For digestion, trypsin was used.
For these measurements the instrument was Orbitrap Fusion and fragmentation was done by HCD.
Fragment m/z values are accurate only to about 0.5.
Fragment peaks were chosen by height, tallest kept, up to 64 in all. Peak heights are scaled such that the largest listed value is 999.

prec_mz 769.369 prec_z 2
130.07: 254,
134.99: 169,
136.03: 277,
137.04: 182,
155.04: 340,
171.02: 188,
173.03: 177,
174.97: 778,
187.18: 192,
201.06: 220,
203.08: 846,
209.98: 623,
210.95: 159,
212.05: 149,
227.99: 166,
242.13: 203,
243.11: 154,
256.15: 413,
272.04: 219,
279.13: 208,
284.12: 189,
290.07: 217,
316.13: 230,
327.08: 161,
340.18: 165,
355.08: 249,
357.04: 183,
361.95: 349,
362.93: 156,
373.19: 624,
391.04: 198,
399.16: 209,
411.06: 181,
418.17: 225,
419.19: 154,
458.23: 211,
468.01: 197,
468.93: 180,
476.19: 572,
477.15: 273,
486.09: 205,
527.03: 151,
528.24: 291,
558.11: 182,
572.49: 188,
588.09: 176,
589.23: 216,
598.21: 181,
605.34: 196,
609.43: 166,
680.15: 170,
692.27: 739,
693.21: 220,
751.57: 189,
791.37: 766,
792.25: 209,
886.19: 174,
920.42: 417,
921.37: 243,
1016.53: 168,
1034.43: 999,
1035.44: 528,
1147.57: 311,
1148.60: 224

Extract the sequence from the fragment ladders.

Precursor: m/z 769.369; charge: 2+; neutral mass: 1536.723 Da.

We read the y series from the C-terminus, starting from water plus a proton (19.018):
y? 155.04: +136.02 = a gap that this step does not resolve
y? 256.15: +101.11 = T
y? 419.19: +163.04 = Y
y? 476.19: +57.00 = G
y? 605.34: +129.15 = E
y? 692.27: +86.93 = S
y? 791.37: +99.10 = V
y? 920.42: +129.05 = E
y? 1034.43: +114.01 = N
y? 1147.57: +113.14 = L/I
Last y ion to MH+: 390.16 = a gap that this step does not resolve

b series, N-terminal residue first, counted from a proton (1.007):
b2 203.08: +202.07 = possibly A + M, or D + S, or T + T
b3 290.07: +86.99 = S
b4 391.04: +100.97 = T

What the steps support is [gap 202.07]STLNEVSEGYT[gap 136.02]; they leave the rest open. Leu and Ile weigh the same, so both are written L.

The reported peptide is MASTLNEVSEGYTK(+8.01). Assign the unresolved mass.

MA accounts for the 202.07 gap (calc. 202.078).
K(+8.01) accounts for the 136.02 gap (calc. 136.109).
The whole peptide comes to 1536.722 Da, against 1536.723 measured.

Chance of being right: 99%
Assigned peaks:
- imm(Y), 136.03
- y1, 155.04
- a2, 174.97
- b2, 203.08
- y2, 256.15
- b3-H2O, 272.04
- b3, 290.07
- b4-H2O, 373.19
- b4, 391.04
- y3, 419.19
- y4-H2O, 458.23
- y4, 476.19
- y5, 605.34
- y6, 692.27
- y6 13C, 693.21
- y7, 791.37
- y7 13C, 792.25
- y8, 920.42
- y8 13C, 921.37
- y9, 1034.43
- y9 13C, 1035.44
- y10, 1147.57
- y10 13C, 1148.60